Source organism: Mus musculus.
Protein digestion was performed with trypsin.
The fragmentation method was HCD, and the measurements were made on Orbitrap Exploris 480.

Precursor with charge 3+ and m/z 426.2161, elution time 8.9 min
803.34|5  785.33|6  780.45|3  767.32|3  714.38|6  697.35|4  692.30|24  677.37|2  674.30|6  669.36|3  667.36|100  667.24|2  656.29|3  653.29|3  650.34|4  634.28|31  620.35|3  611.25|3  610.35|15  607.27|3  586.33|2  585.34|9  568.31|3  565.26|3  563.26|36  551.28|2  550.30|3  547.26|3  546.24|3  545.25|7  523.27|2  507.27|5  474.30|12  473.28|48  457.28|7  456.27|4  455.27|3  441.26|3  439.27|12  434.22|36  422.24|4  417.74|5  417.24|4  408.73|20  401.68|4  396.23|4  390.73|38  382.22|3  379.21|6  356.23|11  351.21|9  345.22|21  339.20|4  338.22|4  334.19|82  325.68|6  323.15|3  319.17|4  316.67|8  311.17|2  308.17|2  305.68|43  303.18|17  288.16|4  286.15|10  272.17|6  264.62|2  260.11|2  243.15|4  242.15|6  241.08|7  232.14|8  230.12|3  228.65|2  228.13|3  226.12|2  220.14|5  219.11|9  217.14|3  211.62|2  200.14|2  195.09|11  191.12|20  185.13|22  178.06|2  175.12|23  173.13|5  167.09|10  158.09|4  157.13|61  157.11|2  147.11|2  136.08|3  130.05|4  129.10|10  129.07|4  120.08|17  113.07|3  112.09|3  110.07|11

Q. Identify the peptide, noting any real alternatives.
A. KNLTQEEMQR
Posterior probability: 0.99
Next best: none close

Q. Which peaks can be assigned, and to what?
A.
m/z 434.22: y3
m/z 563.26: y4
m/z 692.30: y5
m/z 175.12: y1
m/z 303.18: y2
m/z 439.27: b4-18
m/z 356.23: b3
m/z 286.15: y2-17
m/z 585.34: b5
m/z 545.25: y4-18
m/z 457.28: b4
m/z 714.38: b6
m/z 674.30: y5-18
m/z 803.34: y6-17
m/z 220.14: b4-18(2+)
m/z 243.15: b2
m/z 339.20: b3-17
m/z 401.68: y6-18(2+)
m/z 338.22: b3-18
m/z 158.09: y1-17
m/z 697.35: b6-17
m/z 546.24: y4-17
m/z 568.31: b5-17
m/z 113.07: b2-18(2+)
m/z 112.09: imm. R-17
m/z 226.12: b2-17
m/z 157.11: y1-18

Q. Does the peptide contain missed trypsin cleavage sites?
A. The peptide has 1, after K1.

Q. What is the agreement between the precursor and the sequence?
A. The calculated value is m/z 426.2153, and the resulting error is +1.8 ppm.